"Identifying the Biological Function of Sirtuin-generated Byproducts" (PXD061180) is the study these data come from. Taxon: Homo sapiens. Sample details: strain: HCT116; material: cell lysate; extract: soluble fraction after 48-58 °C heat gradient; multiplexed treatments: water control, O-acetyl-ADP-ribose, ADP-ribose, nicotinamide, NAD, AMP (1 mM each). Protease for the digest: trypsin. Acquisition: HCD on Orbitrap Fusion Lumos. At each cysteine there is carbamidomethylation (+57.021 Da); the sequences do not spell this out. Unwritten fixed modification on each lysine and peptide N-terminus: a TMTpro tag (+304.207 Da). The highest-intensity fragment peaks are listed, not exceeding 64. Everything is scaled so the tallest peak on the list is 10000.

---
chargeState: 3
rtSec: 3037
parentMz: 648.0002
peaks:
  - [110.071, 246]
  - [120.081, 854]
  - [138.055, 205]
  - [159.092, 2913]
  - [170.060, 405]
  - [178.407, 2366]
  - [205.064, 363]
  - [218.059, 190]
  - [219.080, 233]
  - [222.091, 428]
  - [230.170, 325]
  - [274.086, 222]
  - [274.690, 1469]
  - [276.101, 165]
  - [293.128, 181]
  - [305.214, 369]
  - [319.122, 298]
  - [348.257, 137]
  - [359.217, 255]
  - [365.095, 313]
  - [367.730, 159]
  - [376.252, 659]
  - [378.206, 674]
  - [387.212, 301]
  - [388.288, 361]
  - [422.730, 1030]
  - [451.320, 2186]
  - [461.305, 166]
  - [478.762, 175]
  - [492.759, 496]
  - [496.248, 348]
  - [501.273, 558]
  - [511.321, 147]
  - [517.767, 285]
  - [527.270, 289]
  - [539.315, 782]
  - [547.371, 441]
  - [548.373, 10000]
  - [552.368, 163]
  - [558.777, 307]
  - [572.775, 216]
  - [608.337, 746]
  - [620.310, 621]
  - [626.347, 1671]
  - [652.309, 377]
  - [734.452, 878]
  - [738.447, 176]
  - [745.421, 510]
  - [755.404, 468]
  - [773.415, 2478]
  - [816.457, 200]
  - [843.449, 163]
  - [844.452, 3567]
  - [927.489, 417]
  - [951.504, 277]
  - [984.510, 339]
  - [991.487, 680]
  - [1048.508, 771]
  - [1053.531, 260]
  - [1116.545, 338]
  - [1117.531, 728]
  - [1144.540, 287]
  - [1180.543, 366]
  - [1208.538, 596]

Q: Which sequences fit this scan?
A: AYSFAM(+15.99)GCWPK
Probability correct: 99%
Next best: none

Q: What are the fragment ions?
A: 120.081 imm(F), 159.092 imm(W), 205.064 M(+15.99)G internal, 218.059 GC internal, 219.080 AM(+15.99) internal, 274.690 y2++, 276.101 AM(+15.99)G internal, 305.214 intact tag, 348.257 a1, 359.217 y3-NH3++, 365.095 M(+15.99)GC internal, 367.730 y3++, 376.252 b1, 451.320 y1, 511.321 a2, 539.315 b2, 548.373 y2, 608.337 b3-H2O, 626.347 b3, 734.452 y3, 745.421 a4, 755.404 b4-H2O, 773.415 b4, 816.457 a5, 844.452 b5, 927.489 b6-CH4SO, 951.504 y5, 984.510 b7-CH4SO, 991.487 b6, 1048.508 b7, 1144.540 b8-CH4SO, 1180.543 a8, 1208.538 b8

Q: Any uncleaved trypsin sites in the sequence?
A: No, none.

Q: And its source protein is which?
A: ERI1 exoribonuclease 3 (ERI3, O43414), residues 278 to 288.

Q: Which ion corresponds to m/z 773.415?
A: m/z 773.415, ion b4, the first 4 residues (AYSF), charge 1+.

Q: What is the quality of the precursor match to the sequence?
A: The deviation from the calculated m/z of 647.9997 is +0.7 ppm.